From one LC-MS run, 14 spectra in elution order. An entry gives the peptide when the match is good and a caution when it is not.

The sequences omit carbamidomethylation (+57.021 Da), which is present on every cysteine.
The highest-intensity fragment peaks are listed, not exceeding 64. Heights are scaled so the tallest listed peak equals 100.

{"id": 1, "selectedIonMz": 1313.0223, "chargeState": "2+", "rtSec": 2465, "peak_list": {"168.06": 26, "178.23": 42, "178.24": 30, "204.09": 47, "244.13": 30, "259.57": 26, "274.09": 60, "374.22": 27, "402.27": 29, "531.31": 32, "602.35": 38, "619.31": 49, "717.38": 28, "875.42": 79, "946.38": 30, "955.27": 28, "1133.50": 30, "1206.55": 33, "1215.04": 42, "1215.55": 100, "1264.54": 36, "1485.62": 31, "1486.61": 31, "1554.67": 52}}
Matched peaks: 402.27 y4; 531.31 y5; 602.35 y6; 717.38 y7; 1133.50 y11; 619.31 b5; 875.42 b7
Possible identities:
1) FIDKDQQPS[Phospho]GS[Phospho]EGEDDDAEAALK | 0.90
Molecular formula: C102H159N27O50P2 | Monoisotopic mass: 2624.0204 Da | Order not fixed by the main ion series: F1-D5, P8-E12, G13-D16, A20-K23

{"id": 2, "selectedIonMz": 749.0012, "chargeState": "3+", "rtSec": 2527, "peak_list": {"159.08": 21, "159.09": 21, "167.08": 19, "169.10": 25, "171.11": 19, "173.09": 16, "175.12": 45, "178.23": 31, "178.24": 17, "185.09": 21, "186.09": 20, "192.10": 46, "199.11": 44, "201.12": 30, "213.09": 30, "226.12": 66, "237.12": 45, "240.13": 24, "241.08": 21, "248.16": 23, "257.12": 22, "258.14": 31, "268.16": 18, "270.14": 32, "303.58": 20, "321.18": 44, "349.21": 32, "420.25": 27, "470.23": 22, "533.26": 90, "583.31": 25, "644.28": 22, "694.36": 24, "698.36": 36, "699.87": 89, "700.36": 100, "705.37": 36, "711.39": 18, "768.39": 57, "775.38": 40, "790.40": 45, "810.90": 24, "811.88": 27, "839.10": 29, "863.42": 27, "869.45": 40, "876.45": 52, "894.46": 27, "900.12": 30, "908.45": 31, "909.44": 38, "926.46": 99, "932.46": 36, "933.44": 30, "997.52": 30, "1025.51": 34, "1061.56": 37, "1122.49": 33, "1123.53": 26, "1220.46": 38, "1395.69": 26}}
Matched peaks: 248.16 y2; 349.21 y3; 420.25 y4; 583.31 y5; 768.39 y7; 869.45 y8; 926.46 y9; 1025.51 y10; 1220.46 b10; 908.45 y9-H2O; 909.44 y9-NH3; 876.45 y17-H2O^2; 1122.49 b10-H3PO4; 240.13 VGT-H2O internal; 258.14 VGT internal
Possible identities:
1) YT[Phospho]MSRSLDGEVGTGQYATTK | 0.35
2) YTMS[Phospho]RSLDGEVGTGQYATTK | 0.30
3) YTMSRS[Phospho]LDGEVGTGQYATTK | 0.25
Positional isomers that this scan does not fully resolve.

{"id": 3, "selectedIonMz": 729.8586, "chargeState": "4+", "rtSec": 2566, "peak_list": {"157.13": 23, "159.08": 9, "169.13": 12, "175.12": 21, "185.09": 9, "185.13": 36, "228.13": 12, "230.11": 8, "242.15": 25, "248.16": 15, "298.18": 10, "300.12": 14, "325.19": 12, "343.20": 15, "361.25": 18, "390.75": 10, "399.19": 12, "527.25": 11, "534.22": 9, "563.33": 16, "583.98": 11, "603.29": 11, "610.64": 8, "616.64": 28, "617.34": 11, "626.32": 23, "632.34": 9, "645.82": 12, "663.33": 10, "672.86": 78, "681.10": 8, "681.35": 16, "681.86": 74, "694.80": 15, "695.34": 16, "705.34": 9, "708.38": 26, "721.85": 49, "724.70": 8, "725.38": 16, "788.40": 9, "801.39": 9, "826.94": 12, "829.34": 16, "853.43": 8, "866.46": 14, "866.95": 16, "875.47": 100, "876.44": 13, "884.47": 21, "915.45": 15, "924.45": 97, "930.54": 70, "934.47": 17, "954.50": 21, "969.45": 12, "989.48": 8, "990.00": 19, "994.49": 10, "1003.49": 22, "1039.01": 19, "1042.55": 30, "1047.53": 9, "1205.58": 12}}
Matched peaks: 175.12 y1; 563.33 y4; 399.19 b4; 626.32 b6; 725.38 b7; 1205.58 y10-H3PO4; 603.29 y10-H3PO4^2; 788.40 y13-H3PO4^2; 1047.53 y17-H3PO4^2; 169.13 a2
Possible identities:
1) VPSDVQVVQYQELKPDHSHS[Phospho]PYKR | 0.80
2) VPSDVQVVQYQELKPDHS[Phospho]HSPYKR | 0.10
Positional isomers that this scan does not fully resolve.

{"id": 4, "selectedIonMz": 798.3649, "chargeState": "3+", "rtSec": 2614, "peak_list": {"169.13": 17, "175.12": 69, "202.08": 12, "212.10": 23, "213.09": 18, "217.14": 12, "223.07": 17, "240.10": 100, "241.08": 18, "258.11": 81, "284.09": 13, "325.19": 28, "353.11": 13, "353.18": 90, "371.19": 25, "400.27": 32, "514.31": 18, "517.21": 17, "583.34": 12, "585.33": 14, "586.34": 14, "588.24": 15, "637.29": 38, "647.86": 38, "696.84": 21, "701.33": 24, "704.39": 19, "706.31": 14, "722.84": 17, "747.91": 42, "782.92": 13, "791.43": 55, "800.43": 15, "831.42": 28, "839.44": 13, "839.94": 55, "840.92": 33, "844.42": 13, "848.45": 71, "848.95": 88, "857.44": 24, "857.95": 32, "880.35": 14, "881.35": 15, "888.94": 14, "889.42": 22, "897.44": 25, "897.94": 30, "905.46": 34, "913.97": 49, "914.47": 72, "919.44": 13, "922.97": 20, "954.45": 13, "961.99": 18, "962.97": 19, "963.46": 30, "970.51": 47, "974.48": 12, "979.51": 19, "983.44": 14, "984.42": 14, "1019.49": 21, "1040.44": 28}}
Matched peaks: 175.12 y1; 400.27 y3; 514.31 y4; 258.11 b2; 371.19 b3; 583.34 y5-H3PO4; 696.84 y13-H3PO4^2; 897.44 y17-H3PO4^2; 240.10 b2-H2O; 241.08 b2-NH3; 353.18 b3-H2O; 202.08 GSG internal; 897.94 y17-H3PO4^2 isotope
Possible identities:
1) EQLMNSSLGSGTAS[Phospho]LRS[Phospho]NPKR | 0.35
2) EQLMNSSLGS[Phospho]GTASLRS[Phospho]NPKR | 0.35
3) EQLMNSSLGSGT[Phospho]ASLRS[Phospho]NPKR | 0.15
Positional isomers that this scan does not fully resolve.

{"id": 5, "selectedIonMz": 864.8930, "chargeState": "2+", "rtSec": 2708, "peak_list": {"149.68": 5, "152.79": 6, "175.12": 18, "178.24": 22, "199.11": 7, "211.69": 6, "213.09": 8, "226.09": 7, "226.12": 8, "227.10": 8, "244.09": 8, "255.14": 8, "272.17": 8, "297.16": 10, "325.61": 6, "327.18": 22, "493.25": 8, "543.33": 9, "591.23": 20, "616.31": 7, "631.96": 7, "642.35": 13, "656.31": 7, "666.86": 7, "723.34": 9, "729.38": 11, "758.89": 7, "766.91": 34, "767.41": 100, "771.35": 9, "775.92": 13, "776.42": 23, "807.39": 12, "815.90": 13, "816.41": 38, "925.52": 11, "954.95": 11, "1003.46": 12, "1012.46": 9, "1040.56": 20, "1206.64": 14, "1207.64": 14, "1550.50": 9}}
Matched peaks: 175.12 y1; 272.17 y2; 543.33 y5; 729.38 y7; 1040.56 y10; 255.14 y2-NH3; 925.52 y9-H2O; 1206.64 y12-H3PO4; 327.18 b3-H3PO4; 591.23 b5-H3PO4; 815.90 precursor-H3PO4^2; 1207.64 y12-H3PO4 isotope
Possible identities:
1) TRS[Phospho]PS[Phospho]PTLGESLAPR | 0.80
2) T[Phospho]RSPS[Phospho]PTLGESLAPR | 0.10
Positional isomers that this scan does not fully resolve.

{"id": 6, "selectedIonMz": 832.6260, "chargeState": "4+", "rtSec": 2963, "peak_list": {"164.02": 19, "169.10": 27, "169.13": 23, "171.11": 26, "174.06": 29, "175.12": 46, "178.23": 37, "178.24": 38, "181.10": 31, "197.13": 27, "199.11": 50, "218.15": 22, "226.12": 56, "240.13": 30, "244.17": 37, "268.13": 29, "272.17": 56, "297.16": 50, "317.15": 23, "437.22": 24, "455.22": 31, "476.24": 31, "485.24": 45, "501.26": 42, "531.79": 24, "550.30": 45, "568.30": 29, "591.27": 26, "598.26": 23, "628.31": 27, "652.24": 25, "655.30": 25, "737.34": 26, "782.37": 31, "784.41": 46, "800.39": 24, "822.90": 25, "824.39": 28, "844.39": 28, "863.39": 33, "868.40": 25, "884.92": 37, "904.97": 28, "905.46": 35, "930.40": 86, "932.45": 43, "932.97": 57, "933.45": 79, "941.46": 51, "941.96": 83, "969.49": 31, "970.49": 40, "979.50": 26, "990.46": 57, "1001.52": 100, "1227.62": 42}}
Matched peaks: 218.15 y2; 476.24 y4; 591.27 y5; 1001.52 y9; 501.26 y9^2; 1227.62 y11; 990.46 y18^2; 169.10 b2; 297.16 b3; 455.22 b5; 568.30 b6; 930.40 b9; 941.46 y18-H3PO4^2; 437.22 b5-H2O; 550.30 b6-H2O; 485.24 PTSQA internal; 941.96 y18-H3PO4^2 isotope
Possible identities:
1) APQASICSDVDGFPTSQATS[Phospho]PEPGKKDEEAK | 0.55
2) APQASICSDVDGFPTS[Phospho]QATSPEPGKKDEEAK | 0.20
3) APQASICSDVDGFPTSQAT[Phospho]SPEPGKKDEEAK | 0.10
4) APQASICSDVDGFPT[Phospho]SQATSPEPGKKDEEAK | 0.05
Positional isomers that this scan does not fully resolve.

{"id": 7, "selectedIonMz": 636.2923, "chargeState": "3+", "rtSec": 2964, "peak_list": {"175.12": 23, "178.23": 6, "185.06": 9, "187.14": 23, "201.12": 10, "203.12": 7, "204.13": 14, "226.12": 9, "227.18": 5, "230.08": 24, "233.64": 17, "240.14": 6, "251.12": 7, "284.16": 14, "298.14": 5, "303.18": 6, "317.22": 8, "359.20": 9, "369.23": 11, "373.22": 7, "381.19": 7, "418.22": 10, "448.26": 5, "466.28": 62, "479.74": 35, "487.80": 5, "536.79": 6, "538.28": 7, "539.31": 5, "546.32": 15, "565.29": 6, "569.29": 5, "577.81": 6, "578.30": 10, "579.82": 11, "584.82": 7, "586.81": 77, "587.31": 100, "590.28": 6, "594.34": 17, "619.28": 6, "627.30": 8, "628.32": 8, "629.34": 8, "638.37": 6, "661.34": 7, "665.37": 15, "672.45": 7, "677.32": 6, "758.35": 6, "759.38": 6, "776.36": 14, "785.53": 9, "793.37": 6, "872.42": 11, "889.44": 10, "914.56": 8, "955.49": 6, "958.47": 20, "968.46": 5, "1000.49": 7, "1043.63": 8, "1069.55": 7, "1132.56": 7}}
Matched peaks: 175.12 y1; 369.23 y3; 466.28 y4; 233.64 y4^2; 594.34 y6; 665.37 y7; 230.08 b2; 677.32 b6; 1132.56 y11-H3PO4; 226.12 GAP internal; 448.26 FTKA internal
Possible identities:
1) DNFTKAPS[Phospho]WDAGAPPPR | 0.85
Molecular formula: C82H120N23O28P | Monoisotopic mass: 1905.8411 Da | Order not fixed by the main ion series: D1-N2, F3-A6, P7-D10, G12-A13

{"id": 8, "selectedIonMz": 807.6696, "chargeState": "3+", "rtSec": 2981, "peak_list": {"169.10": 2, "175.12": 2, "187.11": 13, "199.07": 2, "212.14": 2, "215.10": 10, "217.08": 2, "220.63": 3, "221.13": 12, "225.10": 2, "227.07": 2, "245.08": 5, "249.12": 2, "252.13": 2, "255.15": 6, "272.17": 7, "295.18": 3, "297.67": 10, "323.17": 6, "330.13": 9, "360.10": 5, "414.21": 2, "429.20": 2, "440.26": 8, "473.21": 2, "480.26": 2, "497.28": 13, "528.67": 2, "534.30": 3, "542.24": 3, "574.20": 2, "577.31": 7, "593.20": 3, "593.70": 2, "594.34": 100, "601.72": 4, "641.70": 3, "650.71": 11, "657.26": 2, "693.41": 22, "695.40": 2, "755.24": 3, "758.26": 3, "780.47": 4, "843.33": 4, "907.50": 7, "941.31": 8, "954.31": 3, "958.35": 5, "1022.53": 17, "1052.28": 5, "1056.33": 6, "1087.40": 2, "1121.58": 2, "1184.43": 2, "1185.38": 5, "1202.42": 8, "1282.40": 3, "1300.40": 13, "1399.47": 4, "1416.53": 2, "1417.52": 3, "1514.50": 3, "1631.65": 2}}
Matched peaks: 175.12 y1; 272.17 y2; 440.26 y4; 220.63 y4^2; 497.28 y5; 594.34 y6; 297.67 y6^2; 693.41 y7; 907.50 y9; 1022.53 y10; 249.12 b2; 473.21 b4; 755.24 b6; 941.31 b8; 1056.33 b9; 528.67 b9^2; 1185.38 b10; 1300.40 b11; 650.71 b11^2; 1399.47 b12; 1514.50 b13; 255.15 y2-NH3; 480.26 y5-NH3; 577.31 y6-NH3; 542.24 b5-H3PO4; 657.26 b6-H3PO4; 843.33 b8-H3PO4; 958.35 b9-H3PO4; 1087.40 b10-H3PO4; 1202.42 b11-H3PO4; 1282.40 b11-H2O; 601.72 b11-H3PO4^2; 641.70 b11-H2O^2; 1416.53 b13-H3PO4; 221.13 a2; 169.10 PA internal; 187.11 DV-CO internal; 215.10 DV internal; 217.08 ED-CO internal; 225.10 SH internal; 227.07 ED-H2O internal; 245.08 ED internal; 252.13 PGP internal; 323.17 PGPA internal; 330.13 DVD internal; 360.10 DED internal; 429.20 DVDV internal
Possible identities:
1) TFSHS[Phospho]DGEDEDVDVDVPGPAPR | 0.75
2) TFS[Phospho]HSDGEDEDVDVDVPGPAPR | 0.20
Positional isomers that this scan does not fully resolve.

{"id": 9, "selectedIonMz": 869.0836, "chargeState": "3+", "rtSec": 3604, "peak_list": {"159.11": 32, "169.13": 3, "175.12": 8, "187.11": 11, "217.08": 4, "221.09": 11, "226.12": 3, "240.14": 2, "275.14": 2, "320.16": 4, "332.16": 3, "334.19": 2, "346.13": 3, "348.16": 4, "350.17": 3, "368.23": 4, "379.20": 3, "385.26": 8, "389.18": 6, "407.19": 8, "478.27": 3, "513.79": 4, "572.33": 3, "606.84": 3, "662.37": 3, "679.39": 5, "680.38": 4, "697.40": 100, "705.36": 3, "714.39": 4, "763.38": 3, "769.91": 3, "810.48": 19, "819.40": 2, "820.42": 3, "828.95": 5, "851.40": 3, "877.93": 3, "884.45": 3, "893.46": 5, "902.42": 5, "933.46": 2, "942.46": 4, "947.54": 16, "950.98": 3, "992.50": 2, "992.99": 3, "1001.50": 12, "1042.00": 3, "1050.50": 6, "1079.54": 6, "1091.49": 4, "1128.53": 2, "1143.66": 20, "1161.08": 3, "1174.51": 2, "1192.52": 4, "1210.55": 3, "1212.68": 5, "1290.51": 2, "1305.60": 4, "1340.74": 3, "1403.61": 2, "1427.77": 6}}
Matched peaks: 175.12 y1; 385.26 y3; 697.40 y6; 810.48 y7; 947.54 y8; 1143.66 y10; 572.33 y10^2; 763.38 y13^2; 877.93 y15^2; 942.46 y16^2; 1050.50 y18^2; 1128.53 y20^2; 187.11 b2; 350.17 b3; 407.19 b4; 368.23 y3-NH3; 679.39 y6-H2O; 680.38 y6-NH3; 1212.68 y11-H3PO4; 606.84 y11-H3PO4^2; 1340.74 y12-H3PO4; 1427.77 y13-H3PO4; 714.39 y13-H3PO4^2; 828.95 y15-H3PO4^2; 893.46 y16-H3PO4^2; 933.46 y16-H2O^2; 950.98 y17-H3PO4^2; 1001.50 y18-H3PO4^2; 1079.54 y20-H3PO4^2; 1161.08 y21-H3PO4^2; 332.16 b3-H2O; 389.18 b4-H2O; 159.11 a2; 379.20 a4; 217.08 TD internal; 221.09 YG internal; 226.12 QP internal; 320.16 VYG internal; 334.19 PVH internal; 346.13 TDE internal
Possible identities:
1) SVYGVTDETQSQS[Phospho]PVHIPSQPIR | 0.99
Molecular formula: C109H174N31O41P | Monoisotopic mass: 2604.2221 Da | Order not fixed by the main ion series: S1-V2, T6-D7, T9-Q10, S11-S13, P14-V15, P18-Q20, P21-I22

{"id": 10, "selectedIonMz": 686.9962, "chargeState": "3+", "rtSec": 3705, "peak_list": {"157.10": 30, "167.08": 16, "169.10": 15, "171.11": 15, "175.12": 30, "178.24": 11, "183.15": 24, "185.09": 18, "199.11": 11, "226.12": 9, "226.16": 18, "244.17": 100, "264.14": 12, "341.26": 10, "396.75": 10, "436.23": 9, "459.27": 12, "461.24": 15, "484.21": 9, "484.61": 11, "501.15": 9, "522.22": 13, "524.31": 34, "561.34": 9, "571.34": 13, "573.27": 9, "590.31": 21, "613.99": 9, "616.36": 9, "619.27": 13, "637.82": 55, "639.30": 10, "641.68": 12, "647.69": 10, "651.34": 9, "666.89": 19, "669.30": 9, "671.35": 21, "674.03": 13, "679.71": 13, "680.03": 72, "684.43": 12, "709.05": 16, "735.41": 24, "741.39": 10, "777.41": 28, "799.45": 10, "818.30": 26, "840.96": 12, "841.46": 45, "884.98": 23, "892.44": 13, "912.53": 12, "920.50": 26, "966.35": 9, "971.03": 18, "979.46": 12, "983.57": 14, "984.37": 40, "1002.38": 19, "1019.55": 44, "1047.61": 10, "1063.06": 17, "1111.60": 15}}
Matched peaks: 244.17 y2; 561.34 y5; 777.41 y7; 892.44 y8; 341.26 b3; 571.34 b5; 684.43 b6; 226.16 y2-H2O
Possible identities:
1) KIVETINS[Phospho]DSDSEFGIPK | 0.80
2) KIVETINSDS[Phospho]DSEFGIPK | 0.10
Positional isomers that this scan does not fully resolve.

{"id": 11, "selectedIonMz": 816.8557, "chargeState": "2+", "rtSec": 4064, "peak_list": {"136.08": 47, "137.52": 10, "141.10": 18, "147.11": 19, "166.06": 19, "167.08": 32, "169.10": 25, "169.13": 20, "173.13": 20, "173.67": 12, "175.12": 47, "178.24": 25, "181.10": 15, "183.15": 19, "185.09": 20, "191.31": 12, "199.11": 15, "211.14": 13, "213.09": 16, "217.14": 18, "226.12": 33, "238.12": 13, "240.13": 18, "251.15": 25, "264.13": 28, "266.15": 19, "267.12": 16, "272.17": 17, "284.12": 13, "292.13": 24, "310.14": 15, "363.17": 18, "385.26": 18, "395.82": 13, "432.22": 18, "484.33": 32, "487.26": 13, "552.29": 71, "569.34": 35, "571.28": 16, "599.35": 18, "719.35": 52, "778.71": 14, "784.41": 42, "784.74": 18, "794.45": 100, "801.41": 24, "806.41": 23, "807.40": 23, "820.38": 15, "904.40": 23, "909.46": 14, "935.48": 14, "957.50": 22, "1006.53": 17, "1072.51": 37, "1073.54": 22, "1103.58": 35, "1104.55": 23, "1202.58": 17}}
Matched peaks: 175.12 y1; 385.26 y3; 484.33 y4; 599.35 y5; 801.41 y7; 957.50 y9; 1072.51 y10; 267.12 a2; 136.08 Imm-Y
Possible identities:
1) MYS[Phospho]VDGVSDDVPIR | 0.70
2) MY[Phospho]SVDGVSDDVPIR | 0.30
Positional isomers that this scan does not fully resolve.

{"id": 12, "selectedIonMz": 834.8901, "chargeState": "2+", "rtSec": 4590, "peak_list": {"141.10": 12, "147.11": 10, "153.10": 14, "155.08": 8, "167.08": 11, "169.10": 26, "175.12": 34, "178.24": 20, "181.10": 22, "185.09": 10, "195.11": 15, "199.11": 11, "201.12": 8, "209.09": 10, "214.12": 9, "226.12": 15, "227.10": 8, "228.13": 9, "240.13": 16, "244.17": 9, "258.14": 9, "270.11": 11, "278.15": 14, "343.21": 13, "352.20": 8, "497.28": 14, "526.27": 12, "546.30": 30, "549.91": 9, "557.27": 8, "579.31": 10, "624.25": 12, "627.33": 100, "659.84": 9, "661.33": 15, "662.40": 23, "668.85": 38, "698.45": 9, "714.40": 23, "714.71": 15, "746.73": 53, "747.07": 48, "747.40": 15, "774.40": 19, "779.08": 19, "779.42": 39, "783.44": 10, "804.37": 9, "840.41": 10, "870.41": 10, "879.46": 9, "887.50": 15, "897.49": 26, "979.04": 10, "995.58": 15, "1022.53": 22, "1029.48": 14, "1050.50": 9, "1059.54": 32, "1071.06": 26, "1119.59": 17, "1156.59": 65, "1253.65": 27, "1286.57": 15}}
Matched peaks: 175.12 y1; 546.30 y6; 661.33 y7; 774.40 y8; 887.50 y9; 1059.54 y11; 1156.59 y12; 1253.65 y13; 627.33 y13^2; 668.85 y14-H3PO4^2; 228.13 GGL internal; 240.13 GLS-H2O internal; 258.14 GLS internal; 270.11 PGD internal
Possible identities:
1) FST[Phospho]PPGDLLDGGLSGR | 0.90
2) FS[Phospho]TPPGDLLDGGLSGR | 0.10
Positional isomers that this scan does not fully resolve.
Molecular formula: C69H110N19O27P | Monoisotopic mass: 1667.7556 Da | Order not fixed by the main ion series: F1-T3, G6-D7, G11-G15

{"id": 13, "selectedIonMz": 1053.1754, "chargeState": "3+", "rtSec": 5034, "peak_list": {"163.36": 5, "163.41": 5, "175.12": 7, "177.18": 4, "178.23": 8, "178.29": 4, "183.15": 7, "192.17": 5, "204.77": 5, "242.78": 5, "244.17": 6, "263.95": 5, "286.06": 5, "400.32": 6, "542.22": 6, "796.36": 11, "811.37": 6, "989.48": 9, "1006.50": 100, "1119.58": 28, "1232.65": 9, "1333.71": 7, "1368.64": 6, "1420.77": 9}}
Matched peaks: 175.12 y1; 796.36 y7; 1006.50 y9; 1119.58 y10; 1232.65 y11; 1333.71 y12
Possible identities:
1) SKAPGS[Phospho]PVSSLSADQASSSTLLPLNSGEFSR | 0.25
2) S[Phospho]KAPGSPVSSLSADQASSSTLLPLNSGEFSR | 0.10
Positional isomers that this scan does not fully resolve.

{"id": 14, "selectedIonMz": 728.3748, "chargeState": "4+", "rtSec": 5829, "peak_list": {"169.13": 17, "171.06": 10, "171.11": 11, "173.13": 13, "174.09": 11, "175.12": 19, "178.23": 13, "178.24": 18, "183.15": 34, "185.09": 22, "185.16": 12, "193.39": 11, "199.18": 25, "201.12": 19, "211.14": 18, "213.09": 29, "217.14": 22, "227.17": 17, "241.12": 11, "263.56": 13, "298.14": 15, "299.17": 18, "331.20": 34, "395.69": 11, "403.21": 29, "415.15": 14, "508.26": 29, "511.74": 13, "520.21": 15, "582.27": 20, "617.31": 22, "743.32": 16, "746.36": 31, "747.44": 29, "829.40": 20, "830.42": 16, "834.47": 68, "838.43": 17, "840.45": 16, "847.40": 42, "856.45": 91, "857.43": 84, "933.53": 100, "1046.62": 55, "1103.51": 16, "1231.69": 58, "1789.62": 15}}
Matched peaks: 175.12 y1; 403.21 y3; 617.31 y5; 746.36 y6; 847.40 y7; 1103.51 y9; 211.14 b2; 857.43 b8; 829.40 y7-H2O; 183.15 a2
Possible identities:
1) IPVPSS[Phospho]PVPIATIDLVQQQTEDVMPR | 0.60
2) IPVPS[Phospho]SPVPIATIDLVQQQTEDVMPR | 0.20
3) IPVPSSPVPIAT[Phospho]IDLVQQQTEDVMPR | 0.05
Positional isomers that this scan does not fully resolve.

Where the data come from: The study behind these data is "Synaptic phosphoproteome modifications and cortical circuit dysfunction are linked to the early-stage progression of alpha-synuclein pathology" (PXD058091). Sample origin: Mus musculus. The sample: strain: C57; material: sensorimotor cortex homogenate; treatment: monomeric alpha-synuclein (control); time: 3 months post-injection; extract: phosphopeptide enrichment (PolyMAC). Cleavage enzyme: trypsin. Instrument and fragmentation method: Orbitrap Fusion Lumos, HCD.